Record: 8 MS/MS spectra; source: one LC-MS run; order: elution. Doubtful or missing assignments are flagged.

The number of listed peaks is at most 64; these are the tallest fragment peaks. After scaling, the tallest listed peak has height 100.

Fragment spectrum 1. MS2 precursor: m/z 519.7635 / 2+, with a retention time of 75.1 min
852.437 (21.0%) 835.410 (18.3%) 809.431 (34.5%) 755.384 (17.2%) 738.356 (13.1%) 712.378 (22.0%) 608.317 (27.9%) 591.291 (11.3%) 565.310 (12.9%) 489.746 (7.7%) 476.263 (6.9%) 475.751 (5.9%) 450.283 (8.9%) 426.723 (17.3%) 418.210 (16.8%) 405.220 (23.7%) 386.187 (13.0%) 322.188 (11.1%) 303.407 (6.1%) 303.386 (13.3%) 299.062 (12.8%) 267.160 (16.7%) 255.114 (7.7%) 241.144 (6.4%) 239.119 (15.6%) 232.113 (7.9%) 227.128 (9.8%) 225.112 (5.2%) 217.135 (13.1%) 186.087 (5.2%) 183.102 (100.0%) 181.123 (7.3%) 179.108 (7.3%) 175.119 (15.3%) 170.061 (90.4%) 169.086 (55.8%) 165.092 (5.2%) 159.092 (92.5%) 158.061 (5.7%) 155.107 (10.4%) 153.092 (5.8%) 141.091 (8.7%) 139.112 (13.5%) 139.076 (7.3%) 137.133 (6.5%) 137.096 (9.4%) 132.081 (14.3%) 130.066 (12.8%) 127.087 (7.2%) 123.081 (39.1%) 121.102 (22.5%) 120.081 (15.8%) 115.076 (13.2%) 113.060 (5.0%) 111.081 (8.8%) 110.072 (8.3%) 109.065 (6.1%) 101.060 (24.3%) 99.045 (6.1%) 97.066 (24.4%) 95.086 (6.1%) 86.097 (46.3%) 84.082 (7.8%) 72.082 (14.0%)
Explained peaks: 120.08 -> immonium F; 159.09 -> immonium W; 175.12 -> y1; 322.19 -> y2; 418.21 -> y6-NH3^2; 426.72 -> y6^2; 476.26 -> y3-NH3; 591.29 -> y4-NH3; 608.32 -> y4; 738.36 -> y5-NH3; 755.38 -> y5; 835.41 -> y6-NH3; 852.44 -> y6
Putative peptide: WPFDK(carb)FR - likely, 80%; else something else - long shot, 20%

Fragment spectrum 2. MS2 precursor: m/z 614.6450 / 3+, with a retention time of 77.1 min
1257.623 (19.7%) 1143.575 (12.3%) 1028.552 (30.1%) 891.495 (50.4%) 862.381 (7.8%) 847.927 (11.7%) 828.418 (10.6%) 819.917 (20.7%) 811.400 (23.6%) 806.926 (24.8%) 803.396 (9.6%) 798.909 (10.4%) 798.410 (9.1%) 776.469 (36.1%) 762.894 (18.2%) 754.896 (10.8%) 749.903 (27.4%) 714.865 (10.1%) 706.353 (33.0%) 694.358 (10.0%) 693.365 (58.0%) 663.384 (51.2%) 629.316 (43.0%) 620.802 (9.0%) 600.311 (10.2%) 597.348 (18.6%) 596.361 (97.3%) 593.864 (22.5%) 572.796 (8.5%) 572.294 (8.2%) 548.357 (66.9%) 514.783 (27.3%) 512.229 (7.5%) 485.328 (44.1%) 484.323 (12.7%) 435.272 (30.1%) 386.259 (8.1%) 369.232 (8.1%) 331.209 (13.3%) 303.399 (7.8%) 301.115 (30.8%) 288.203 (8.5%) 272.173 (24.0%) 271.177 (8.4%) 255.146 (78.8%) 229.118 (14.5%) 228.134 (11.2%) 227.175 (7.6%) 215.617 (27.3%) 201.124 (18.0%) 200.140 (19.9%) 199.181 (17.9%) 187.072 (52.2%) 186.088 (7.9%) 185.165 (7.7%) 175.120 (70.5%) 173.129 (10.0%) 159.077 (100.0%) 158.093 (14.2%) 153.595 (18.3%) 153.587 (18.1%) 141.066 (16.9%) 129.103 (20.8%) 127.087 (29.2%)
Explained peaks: 158.09 -> y1-NH3; 159.08 -> a2; 175.12 -> y1; 186.09 -> int AN; 187.07 -> b2; 200.14 -> int NL-CO; 201.12 -> int DI-CO; 228.13 -> int NL; 229.12 -> int DI; 271.18 -> y2-NH3; 288.20 -> y2; 301.12 -> b3; 435.27 -> y3; 514.78 -> y8^2; 548.36 -> y4; 572.29 -> y9^2; 572.80 -> y9^2 isotope; 620.80 -> y10-NH3^2; 629.32 -> y10^2; 663.38 -> y5; 706.35 -> y11-NH3^2; 714.87 -> y11^2; 762.89 -> y12-NH3^2; 776.47 -> y6; 819.92 -> y13-NH3^2; 891.50 -> y7; 1028.55 -> y8; 1143.58 -> y9; 1257.62 -> y10
Putative peptide: DANLK(carb)NDHDIDIFLR - very likely, 90%

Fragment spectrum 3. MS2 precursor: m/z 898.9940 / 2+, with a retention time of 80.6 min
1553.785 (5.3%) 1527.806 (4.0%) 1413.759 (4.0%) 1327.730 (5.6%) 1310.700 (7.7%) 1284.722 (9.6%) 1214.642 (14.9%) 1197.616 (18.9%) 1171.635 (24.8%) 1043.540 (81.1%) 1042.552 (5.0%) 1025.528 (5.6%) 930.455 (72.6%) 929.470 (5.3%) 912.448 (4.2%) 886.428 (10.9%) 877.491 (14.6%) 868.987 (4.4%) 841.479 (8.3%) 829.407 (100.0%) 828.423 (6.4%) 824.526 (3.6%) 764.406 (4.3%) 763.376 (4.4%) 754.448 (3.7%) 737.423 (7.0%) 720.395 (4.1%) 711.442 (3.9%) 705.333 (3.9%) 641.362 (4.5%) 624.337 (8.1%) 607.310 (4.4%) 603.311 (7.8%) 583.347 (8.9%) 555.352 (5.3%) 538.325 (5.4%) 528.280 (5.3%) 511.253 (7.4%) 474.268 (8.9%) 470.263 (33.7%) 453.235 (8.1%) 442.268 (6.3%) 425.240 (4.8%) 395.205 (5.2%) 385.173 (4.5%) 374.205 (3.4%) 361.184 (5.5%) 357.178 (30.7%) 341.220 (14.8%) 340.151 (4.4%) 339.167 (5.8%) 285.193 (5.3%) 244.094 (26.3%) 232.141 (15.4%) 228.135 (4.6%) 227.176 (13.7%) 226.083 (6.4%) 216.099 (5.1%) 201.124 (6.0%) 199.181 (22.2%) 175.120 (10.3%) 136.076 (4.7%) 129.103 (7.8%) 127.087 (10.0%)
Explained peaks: no assignments
Putative peptide: none found

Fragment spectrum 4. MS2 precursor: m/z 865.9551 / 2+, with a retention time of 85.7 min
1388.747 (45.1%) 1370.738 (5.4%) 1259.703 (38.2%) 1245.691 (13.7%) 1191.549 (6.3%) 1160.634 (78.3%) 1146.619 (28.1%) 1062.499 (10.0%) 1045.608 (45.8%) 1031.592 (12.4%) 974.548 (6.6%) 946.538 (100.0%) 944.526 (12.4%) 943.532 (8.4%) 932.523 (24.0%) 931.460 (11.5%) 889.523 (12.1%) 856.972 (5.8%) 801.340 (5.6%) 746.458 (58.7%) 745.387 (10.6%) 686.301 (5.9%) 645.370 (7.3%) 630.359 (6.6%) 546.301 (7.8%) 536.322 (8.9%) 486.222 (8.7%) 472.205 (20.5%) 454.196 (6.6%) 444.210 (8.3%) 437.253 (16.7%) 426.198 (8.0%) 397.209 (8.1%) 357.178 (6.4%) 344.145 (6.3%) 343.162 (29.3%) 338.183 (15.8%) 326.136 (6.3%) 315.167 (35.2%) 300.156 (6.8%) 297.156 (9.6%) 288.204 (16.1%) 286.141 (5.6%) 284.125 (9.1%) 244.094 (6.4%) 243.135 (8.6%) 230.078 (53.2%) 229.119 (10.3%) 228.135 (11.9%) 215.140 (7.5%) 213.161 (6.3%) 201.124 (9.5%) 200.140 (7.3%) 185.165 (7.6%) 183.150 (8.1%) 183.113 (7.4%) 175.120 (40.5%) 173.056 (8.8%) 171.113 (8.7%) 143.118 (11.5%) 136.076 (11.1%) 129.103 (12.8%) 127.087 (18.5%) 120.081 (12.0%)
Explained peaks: 136.08 -> immonium Y; 143.12 -> int GI-CO; 171.11 -> int GI; 173.06 -> b2; 175.12 -> y1; 185.17 -> int IV-CO; 201.12 -> int EV-CO; 213.16 -> int IV; 215.14 -> int IE-CO; 228.14 -> int GGI; 229.12 -> int EV; 230.08 -> b3; 243.14 -> int IE; 300.16 -> int GIE; 315.17 -> a4; 326.14 -> int EVD-H2O; 338.18 -> y2; 343.16 -> b4; 344.15 -> int EVD; 357.18 -> int GGIE; 397.21 -> int VGE(me)P; 437.25 -> y3; 444.21 -> a5; 454.20 -> b5-H2O; 472.21 -> b5; 536.32 -> y4; 630.36 -> y11^2; 686.30 -> b7; 746.46 -> y6; 889.52 -> y7; 946.54 -> y8; 1045.61 -> y9; 1160.63 -> y10; 1259.70 -> y11; 1370.74 -> y12-H2O; 1388.75 -> y12
Putative peptide: DGGIEVDVGE(me)PIVVYR - very likely, 90%

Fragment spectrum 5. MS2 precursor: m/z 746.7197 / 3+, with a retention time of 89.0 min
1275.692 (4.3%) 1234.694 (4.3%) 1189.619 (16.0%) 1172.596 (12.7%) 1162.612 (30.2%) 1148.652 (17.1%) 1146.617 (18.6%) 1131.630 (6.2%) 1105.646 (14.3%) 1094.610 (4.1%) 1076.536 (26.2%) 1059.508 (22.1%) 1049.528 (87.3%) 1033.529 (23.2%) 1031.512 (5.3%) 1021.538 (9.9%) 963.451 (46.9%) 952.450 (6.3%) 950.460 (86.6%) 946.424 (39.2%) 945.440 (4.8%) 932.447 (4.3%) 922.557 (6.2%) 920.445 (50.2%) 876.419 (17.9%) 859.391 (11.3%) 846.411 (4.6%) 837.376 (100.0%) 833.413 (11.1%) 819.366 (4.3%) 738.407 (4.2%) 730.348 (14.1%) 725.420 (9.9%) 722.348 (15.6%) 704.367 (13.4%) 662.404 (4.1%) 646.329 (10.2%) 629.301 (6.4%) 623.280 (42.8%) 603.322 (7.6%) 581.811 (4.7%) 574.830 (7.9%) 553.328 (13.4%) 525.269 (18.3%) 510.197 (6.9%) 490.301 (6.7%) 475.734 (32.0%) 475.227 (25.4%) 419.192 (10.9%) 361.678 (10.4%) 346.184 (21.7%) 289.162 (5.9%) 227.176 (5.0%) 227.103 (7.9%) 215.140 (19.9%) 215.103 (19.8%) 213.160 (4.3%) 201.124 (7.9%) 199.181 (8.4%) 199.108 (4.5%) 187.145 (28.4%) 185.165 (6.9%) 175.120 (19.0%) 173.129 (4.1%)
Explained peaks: 173.13 -> int LS-CO; 175.12 -> y1; 185.17 -> int IV-CO; 199.18 -> int IL-CO; 201.12 -> int LS; 213.16 -> int IV; 215.10 -> int VD; 227.18 -> int IL; 289.16 -> y2; 346.18 -> y3; 361.68 -> b7^2; 419.19 -> b8^2; 475.23 -> y4; 475.73 -> b9^2; 510.20 -> b5; 525.27 -> b10^2; 581.81 -> b11^2; 623.28 -> b6; 629.30 -> y5-NH3; 646.33 -> y5; 722.35 -> b7; 730.35 -> y6-NH3; 819.37 -> b8-H2O; 837.38 -> b8; 859.39 -> y7-NH3; 876.42 -> y7; 932.45 -> b9-H2O; 945.44 -> y8-H2O; 946.42 -> y8-NH3; 950.46 -> b9; 963.45 -> y8; 1021.54 -> a10; 1031.51 -> b10-H2O; 1049.53 -> b10; 1059.51 -> y9-NH3; 1076.54 -> y9; 1162.61 -> b11; 1172.60 -> y10-NH3; 1189.62 -> y10; 1275.69 -> b12
Putative peptide: HGEEGIVDLVILSETK(carb)EGNR - very likely, 90%

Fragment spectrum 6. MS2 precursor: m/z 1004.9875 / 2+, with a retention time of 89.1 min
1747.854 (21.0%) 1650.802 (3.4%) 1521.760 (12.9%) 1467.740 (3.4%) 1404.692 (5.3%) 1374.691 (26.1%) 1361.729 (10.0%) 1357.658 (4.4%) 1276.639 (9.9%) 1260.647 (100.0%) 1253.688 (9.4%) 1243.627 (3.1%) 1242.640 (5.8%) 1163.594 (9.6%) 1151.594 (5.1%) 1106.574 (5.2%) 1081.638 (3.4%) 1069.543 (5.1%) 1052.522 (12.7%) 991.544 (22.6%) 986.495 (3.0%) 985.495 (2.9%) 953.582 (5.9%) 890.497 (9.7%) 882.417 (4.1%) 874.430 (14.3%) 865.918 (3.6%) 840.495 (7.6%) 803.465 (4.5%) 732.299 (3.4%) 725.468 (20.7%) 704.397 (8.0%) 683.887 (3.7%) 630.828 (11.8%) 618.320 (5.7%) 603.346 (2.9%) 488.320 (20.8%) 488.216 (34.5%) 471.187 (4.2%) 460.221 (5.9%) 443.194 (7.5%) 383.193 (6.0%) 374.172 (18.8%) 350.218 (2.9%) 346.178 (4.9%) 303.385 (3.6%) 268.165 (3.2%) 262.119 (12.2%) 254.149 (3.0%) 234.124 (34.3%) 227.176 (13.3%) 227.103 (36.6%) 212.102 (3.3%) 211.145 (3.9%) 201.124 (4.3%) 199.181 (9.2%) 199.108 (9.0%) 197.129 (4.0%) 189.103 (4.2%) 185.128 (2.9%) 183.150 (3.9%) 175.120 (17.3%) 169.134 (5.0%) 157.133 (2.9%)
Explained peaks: 175.12 -> y1; 199.11 -> int PE-CO; 199.18 -> int LL-CO; 201.12 -> int VT; 212.10 -> int NP; 227.10 -> int PE; 227.18 -> int LL; 234.12 -> a2; 262.12 -> b2; 374.17 -> int FPE; 460.22 -> a4; 488.22 -> b4; 488.32 -> y4; 603.35 -> y5; 630.83 -> y12^2; 704.40 -> y6; 732.30 -> b6-NH3; 803.47 -> y7; 865.92 -> y16-NH3^2; 874.43 -> y16^2; 890.50 -> y8; 991.54 -> y9; 1106.57 -> y10; 1163.59 -> y11; 1242.64 -> y12-H2O; 1243.63 -> y12-NH3; 1260.65 -> y12; 1357.66 -> y13-NH3; 1374.69 -> y13; 1521.76 -> y14; 1650.80 -> y15; 1747.85 -> y16
Putative peptide: (cam)-GFPEFNPGDTSVTDSLLR - toss-up, 60%; else something else - toss-up, 40%

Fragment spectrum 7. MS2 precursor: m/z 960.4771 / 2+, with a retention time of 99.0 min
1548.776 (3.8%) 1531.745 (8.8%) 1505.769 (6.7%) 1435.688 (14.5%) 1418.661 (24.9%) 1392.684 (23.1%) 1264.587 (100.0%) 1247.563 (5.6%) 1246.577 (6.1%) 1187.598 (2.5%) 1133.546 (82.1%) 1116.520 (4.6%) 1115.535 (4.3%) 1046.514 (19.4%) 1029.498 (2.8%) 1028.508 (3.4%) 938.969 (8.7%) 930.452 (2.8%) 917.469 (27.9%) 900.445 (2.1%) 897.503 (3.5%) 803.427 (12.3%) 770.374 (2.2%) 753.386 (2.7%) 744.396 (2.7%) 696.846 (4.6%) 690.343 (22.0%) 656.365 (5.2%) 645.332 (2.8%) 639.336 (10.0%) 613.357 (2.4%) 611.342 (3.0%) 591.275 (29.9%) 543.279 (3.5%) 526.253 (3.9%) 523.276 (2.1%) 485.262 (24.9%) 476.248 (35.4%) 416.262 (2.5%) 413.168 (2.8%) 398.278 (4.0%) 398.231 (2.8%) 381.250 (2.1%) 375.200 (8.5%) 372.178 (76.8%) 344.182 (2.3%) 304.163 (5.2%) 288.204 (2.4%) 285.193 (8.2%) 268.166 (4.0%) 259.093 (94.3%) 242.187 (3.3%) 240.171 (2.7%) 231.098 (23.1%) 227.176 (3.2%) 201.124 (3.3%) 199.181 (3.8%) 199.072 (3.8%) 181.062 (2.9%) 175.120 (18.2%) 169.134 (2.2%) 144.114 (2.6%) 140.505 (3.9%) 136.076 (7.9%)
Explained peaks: 175.12 -> y1; 199.18 -> int LL-CO; 227.18 -> int LL; 231.10 -> a2; 259.09 -> b2; 285.19 -> int LK(carb); 304.16 -> y2; 344.18 -> a3; 372.18 -> b3; 375.20 -> y3; 398.28 -> int LLK(carb); 476.25 -> y4; 485.26 -> b4; 591.28 -> y5; 639.34 -> b5-NH3; 656.37 -> b5; 690.34 -> y6; 770.37 -> b6-NH3; 803.43 -> y7; 900.45 -> y8-NH3; 917.47 -> y8; 1028.51 -> y9-H2O; 1046.51 -> y9; 1115.54 -> y10-H2O; 1116.52 -> y10-NH3; 1133.55 -> y10; 1246.58 -> y11-H2O; 1247.56 -> y11-NH3; 1264.59 -> y11; 1418.66 -> y12-NH3; 1435.69 -> y12; 1531.75 -> y13-NH3; 1548.78 -> y13
Putative peptide: EELLK(carb)MSENLVDTAER - very likely, 90%

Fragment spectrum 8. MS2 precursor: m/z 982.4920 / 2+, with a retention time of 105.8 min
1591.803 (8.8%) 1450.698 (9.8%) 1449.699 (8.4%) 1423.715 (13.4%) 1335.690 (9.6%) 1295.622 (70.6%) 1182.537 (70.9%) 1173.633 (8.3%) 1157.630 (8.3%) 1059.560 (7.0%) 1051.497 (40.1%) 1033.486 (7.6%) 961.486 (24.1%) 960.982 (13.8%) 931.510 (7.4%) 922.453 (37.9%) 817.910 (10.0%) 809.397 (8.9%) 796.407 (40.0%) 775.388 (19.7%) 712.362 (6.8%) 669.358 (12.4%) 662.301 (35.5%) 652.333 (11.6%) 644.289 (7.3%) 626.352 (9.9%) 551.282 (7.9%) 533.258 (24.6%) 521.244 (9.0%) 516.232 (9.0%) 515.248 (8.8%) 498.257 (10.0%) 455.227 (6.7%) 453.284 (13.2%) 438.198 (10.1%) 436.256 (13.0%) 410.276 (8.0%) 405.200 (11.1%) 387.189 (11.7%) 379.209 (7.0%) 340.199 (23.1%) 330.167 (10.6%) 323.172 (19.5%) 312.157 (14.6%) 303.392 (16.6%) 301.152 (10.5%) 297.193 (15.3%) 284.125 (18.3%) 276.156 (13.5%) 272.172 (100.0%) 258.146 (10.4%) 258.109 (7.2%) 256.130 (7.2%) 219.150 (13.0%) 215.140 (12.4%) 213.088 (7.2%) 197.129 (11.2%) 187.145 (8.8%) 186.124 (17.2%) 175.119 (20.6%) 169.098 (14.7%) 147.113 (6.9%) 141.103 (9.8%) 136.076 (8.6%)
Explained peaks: 141.10 -> int PA-CO; 147.11 -> y1; 169.10 -> int PA; 187.15 -> a2; 197.13 -> b2-H2O; 213.09 -> int DP; 215.14 -> b2; 258.11 -> int EQ; 258.15 -> y2-H2O; 276.16 -> y2; 284.13 -> int DPA; 312.16 -> b3-H2O; 330.17 -> b3; 340.20 -> int PAK(carb); 387.19 -> y3-H2O; 405.20 -> y3; 453.28 -> int PAK(carb)L; 455.23 -> int DPAK(carb); 498.26 -> b5; 515.25 -> y4-H2O; 516.23 -> y4-NH3; 521.24 -> int LMEF; 533.26 -> y4; 644.29 -> y5-H2O; 652.33 -> b6-NH3; 662.30 -> y5; 669.36 -> b6; 775.39 -> y6; 809.40 -> y13-NH3^2; 817.91 -> y13^2; 922.45 -> y7; 1033.49 -> y8-H2O; 1051.50 -> y8; 1182.54 -> y9; 1295.62 -> y10; 1449.70 -> y11-NH3; 1450.70 -> y11-NH3 isotope
Putative peptide: ITDPAK(carb)LMEFIEQEEK - very likely, 90%

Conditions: Taxon: Methanococcus maripaludis. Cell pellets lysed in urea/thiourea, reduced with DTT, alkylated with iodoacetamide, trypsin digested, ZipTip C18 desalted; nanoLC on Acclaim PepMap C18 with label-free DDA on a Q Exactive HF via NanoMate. The sample: strain: JJ (DSM 2067); genome: CP026606; material: cells; medium: McSe medium. Digested with trypsin. Tandem mass spectra were obtained by HCD.